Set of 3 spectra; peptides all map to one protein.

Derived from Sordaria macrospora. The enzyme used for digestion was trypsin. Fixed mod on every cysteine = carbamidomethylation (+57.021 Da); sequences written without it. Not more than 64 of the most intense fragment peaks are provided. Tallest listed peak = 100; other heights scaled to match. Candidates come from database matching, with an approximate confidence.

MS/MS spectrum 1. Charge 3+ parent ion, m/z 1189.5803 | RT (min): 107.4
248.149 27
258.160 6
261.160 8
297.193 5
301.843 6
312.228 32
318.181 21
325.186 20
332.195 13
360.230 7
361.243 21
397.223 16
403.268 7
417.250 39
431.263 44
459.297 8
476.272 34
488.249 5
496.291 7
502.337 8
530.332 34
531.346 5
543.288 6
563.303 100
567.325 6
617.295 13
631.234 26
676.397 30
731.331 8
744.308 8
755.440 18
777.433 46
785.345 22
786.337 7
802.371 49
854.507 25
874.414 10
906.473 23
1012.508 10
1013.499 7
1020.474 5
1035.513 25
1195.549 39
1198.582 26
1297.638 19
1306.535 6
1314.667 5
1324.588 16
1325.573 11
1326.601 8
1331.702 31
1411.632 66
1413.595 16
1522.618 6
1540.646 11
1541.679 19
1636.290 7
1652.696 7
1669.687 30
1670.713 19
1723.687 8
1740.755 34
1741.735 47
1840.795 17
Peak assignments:
m/z 361.24: y3
m/z 476.27: y4
m/z 563.30: y5
m/z 676.40: y6
m/z 777.43: y7
m/z 906.47: y8
m/z 1035.51: y9
m/z 1195.55: y10
m/z 1324.59: y11
m/z 1411.63: y12
m/z 1540.65: y13
m/z 1669.69: y14
m/z 1740.76: y15
m/z 312.23: b3
m/z 459.30: b4
m/z 530.33: b5
m/z 755.44: b8
m/z 854.51: b9
m/z 1331.70: b13
m/z 1652.70: y14-NH3
m/z 1314.67: b13-NH3
m/z 502.34: a5
m/z 261.16: int IF
m/z 325.19: int PGAV
m/z 332.20: int IFA
m/z 397.22: int PLW
m/z 431.26: int VIFA
m/z 488.25: int PGAVY
m/z 496.29: int PLWV
m/z 567.33: int PLWVA
m/z 617.30: int PGAVYE
Sequences that fit:
  VVIFAPGAVYENAPLWVAEESECEETLSDITK (confident, 99%)

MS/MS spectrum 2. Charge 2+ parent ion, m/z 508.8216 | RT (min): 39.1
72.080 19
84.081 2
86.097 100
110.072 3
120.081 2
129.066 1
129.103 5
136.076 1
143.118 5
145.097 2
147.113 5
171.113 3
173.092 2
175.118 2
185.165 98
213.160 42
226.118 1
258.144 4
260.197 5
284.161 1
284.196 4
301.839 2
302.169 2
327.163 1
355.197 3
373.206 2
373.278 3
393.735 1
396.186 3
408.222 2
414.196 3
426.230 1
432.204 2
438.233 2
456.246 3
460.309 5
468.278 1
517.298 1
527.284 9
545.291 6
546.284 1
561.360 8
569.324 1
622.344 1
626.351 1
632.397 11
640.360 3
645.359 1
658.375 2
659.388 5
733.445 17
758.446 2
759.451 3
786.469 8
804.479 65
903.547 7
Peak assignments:
m/z 147.11: y1
m/z 260.20: y2
m/z 373.28: y3
m/z 460.31: y4
m/z 561.36: y5
m/z 632.40: y6
m/z 733.45: y7
m/z 804.48: y8
m/z 903.55: y9
m/z 213.16: b2
m/z 284.20: b3
m/z 129.10: y1-H2O
m/z 786.47: y8-H2O
m/z 393.74: y8-H2O^2+
m/z 626.35: b7-H2O
m/z 185.17: a2
m/z 143.12: int VA-CO
m/z 145.10: int AT-CO
m/z 171.11: int VA
m/z 173.09: int AT
m/z 284.16: int TSL-H2O
m/z 302.17: int TSL
m/z 373.21: int ATSL
m/z 72.08: imm(V)
m/z 84.08: imm(K-NH3)
m/z 86.10: imm(L/I)
Sequences that fit:
  IVATATSLIK (confident, 99%)

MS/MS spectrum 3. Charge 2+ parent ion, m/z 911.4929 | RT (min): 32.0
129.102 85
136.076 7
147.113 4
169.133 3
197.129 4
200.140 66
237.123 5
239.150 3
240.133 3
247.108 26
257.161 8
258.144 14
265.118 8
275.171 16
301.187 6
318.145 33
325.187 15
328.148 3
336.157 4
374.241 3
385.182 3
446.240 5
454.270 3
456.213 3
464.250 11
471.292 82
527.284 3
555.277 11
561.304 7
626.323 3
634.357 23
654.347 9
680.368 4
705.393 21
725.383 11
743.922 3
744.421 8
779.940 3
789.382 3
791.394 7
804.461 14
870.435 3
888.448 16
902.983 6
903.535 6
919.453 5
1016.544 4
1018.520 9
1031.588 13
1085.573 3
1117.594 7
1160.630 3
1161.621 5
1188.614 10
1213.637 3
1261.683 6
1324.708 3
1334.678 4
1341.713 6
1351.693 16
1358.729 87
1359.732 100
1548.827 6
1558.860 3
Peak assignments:
m/z 147.11: y1
m/z 275.17: y2
m/z 374.24: y3
m/z 471.29: y4
m/z 634.36: y5
m/z 705.39: y6
m/z 804.46: y7
m/z 903.54: y8
m/z 1031.59: y10
m/z 1160.63: y11
m/z 1261.68: y12
m/z 1358.73: y13
m/z 743.92: y14^2+
m/z 265.12: b2
m/z 336.16: b3
m/z 464.25: b4
m/z 561.30: b5
m/z 791.39: b7
m/z 919.45: b9
m/z 1018.52: b10
m/z 1117.59: b11
m/z 1351.69: b13
m/z 129.10: y1-H2O
m/z 257.16: y2-H2O
m/z 258.14: y2-NH3
m/z 454.27: y4-NH3
m/z 1341.71: y13-NH3
m/z 247.11: b2-H2O
m/z 318.15: b3-H2O
m/z 446.24: b4-H2O
m/z 237.12: a2
m/z 902.98: precursor-NH3^2+
m/z 169.13: int PV-CO
m/z 197.13: int PV
m/z 200.14: int AK
m/z 301.19: int TAK
m/z 325.19: int PVQ
m/z 328.15: int PTE
m/z 555.28: int PTEGAV
m/z 136.08: imm(Y)
m/z 1359.73: y13 isotope
Sequences that fit:
  YTAKPTEGAVVAYPVQK (confident, 99%)

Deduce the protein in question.
Uncharacterized protein (SMACR_09199, A0A8S9A4K1).

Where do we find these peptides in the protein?
IVATATSLIK (260-269), VVIFAPGAVYENAPLWVAEESECEETLSDITK (293-324), YTAKPTEGAVVAYPVQK (325-341).

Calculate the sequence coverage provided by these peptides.
59 of its 410 residues (14%).